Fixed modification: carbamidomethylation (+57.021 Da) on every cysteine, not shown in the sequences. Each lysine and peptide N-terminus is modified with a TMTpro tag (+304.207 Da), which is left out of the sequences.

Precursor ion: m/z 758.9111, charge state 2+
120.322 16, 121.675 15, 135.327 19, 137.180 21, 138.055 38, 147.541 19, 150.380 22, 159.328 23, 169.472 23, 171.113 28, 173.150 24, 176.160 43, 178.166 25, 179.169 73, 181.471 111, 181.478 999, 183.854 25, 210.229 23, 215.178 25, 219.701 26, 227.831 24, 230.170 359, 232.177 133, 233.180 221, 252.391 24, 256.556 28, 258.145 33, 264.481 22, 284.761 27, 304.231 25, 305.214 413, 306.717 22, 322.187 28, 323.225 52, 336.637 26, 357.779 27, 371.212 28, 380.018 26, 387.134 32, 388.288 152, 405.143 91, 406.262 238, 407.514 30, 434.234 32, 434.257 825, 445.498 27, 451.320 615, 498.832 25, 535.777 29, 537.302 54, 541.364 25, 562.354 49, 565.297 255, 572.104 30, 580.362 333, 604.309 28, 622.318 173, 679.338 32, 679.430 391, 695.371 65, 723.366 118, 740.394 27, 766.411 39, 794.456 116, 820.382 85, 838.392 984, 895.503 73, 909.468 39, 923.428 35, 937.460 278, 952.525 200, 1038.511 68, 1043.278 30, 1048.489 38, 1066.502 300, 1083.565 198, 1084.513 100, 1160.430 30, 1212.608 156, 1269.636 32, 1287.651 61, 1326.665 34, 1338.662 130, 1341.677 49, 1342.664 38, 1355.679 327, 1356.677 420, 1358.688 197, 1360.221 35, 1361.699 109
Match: EMGTDVEK
Estimated confidence: very high
Close rivals: none close
Molecular formula: C52[13C]14H111N11[15N]4O22S
Precursor mass error: -1.5 ppm
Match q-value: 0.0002
Protein's organism: Mus musculus
Observed mass: 1515.808 Da
Order not shown by the fragments: none
Peak annotations: 305.21 is whole tag, 405.14 is int. MGTD, 406.26 is a1+, 434.26 is b1+, 451.32 is y1+, 537.30 is a2+, 562.35 is y2-H2O+, 565.30 is b2+, 580.36 is y2+, 604.31 is b3-H2O+, 622.32 is b3+, 679.43 is y3+, 695.37 is a4+, 723.37 is b4+, 794.46 is y4+, 820.38 is b5-H2O+, 838.39 is b5+, 895.50 is y5+, 909.47 is a6+, 937.46 is b6+, 952.53 is y6+, 1038.51 is a7+, 1048.49 is b7-H2O+, 1066.50 is b7+, 1083.57 is y7+

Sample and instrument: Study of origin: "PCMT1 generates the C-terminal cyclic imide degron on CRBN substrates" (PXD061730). Species listed for the study: Homo sapiens and Mus musculus. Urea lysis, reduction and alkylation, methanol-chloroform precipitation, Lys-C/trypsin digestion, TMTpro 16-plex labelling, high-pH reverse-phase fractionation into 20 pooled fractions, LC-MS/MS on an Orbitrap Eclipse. Conditions of this sample: run type: fraction series; material: hippocampus; tmt channels: wild type and Crbn knockout mice (4 each); fraction: 10. The digestion used trypsin. Run on Orbitrap Eclipse, fragmented with HCD.